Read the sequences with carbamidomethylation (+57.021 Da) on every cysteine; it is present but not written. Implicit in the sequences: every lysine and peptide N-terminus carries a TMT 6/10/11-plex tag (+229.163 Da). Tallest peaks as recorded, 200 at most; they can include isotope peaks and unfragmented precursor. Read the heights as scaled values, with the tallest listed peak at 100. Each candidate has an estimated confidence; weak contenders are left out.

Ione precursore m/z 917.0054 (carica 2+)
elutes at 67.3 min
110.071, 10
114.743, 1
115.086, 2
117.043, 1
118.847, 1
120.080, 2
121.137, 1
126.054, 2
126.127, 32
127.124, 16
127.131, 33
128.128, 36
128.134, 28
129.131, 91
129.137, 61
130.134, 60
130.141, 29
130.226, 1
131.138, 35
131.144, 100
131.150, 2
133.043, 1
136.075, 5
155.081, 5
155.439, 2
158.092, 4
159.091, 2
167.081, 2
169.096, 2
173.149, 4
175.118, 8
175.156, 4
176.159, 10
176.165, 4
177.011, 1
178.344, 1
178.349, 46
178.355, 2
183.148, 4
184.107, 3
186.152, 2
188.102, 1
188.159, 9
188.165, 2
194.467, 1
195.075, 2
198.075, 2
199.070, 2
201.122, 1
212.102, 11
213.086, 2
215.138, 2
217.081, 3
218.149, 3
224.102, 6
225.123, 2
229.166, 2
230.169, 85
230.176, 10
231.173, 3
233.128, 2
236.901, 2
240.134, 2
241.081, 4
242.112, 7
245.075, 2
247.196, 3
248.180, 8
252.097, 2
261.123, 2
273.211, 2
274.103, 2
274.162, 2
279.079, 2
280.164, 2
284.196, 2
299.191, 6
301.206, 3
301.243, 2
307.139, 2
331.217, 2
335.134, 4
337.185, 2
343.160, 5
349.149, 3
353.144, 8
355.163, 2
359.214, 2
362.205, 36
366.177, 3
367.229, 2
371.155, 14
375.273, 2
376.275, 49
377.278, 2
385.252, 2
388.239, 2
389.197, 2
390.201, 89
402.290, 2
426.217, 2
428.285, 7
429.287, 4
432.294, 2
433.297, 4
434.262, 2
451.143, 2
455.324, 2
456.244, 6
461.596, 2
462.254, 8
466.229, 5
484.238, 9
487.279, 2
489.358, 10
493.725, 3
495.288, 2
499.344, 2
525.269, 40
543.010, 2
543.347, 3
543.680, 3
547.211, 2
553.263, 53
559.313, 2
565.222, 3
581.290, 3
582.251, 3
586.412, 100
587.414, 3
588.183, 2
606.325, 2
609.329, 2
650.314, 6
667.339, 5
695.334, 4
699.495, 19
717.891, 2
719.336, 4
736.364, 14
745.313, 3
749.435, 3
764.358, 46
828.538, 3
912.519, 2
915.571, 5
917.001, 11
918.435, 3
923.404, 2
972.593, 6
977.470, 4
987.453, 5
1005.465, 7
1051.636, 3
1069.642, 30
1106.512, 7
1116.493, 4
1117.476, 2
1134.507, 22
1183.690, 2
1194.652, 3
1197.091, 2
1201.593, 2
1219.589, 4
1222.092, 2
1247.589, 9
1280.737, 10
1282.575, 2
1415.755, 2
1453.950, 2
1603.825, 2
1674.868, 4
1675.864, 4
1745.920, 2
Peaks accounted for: reporter ion = 126.13, reporter ion = 127.12, reporter ion = 127.13, reporter ion = 128.13, reporter ion = 128.13, reporter ion = 129.13, reporter ion = 129.14, reporter ion = 130.13, reporter ion = 130.14, reporter ion = 131.14, reporter ion = 131.14, reporter ion = 131.15, Imm-C(cam) = 133.04, Imm-Y = 136.08, int PG = 155.08, int PN-CO = 184.11, int SE-H2O = 199.07, int PN = 212.10, int SE = 217.08, int PGS-H2O = 224.10, whole tag = 230.17, whole tag M+1 = 231.17, int YP-CO = 233.13, int PGS = 242.11, int YP = 261.12, int GSE = 274.10, a1+ = 362.21, int PNPG = 366.18, int PGSE = 371.16, y1+ = 376.28, y1+ M+1 = 377.28, b1+ = 390.20, int PGSEL = 484.24, y2+ = 489.36, a2+ = 525.27, b2+ = 553.26, int PGSELP = 581.29, int PNPGSE = 582.25, y3+ = 586.41, y3+ M+1 = 587.41, b3+ = 650.31, y4+ = 699.50, a4+ = 736.36, b4+ = 764.36, y5+ = 828.54, p++ = 917.00, y7+ = 972.59, a7+ = 977.47, b7-H2O+ = 987.45, b7+ = 1005.47, y8-H2O+ = 1051.64, y8+ = 1069.64, a8+ = 1106.51, b8-H2O+ = 1116.49, b8-NH3+ = 1117.48, b8+ = 1134.51, y9+ = 1183.69, a9+ = 1219.59, b9+ = 1247.59, y10+ = 1280.74
Interpretation: CYPNPGSELPLK
Probability correct: 90%
Runners-up: none found
Modifications: only the fixed ones
Chemical formula: C77[13C]8H135N17[15N]2O23S
Precursor mass error: +3.0 ppm
Share of listed intensity explained: 77%
Bond coverage: 10 of 11
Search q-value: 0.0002
From protein: Insulin-like growth factor-binding protein 2 (Igfbp2, P47877)
Precursor neutral mass: 1831.996 Da
Order not fixed by the main ion series: G6-S7

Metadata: Organisms in this study: Homo sapiens and Mus musculus. Recorded for this sample: material: patient-derived xenograft tumor; clinical group: ER-positive breast cancer; fraction: 04. Proteins were proteolysed with trypsin. Fragmentation was carried out by HCD, with LTQ Orbitrap as the instrument.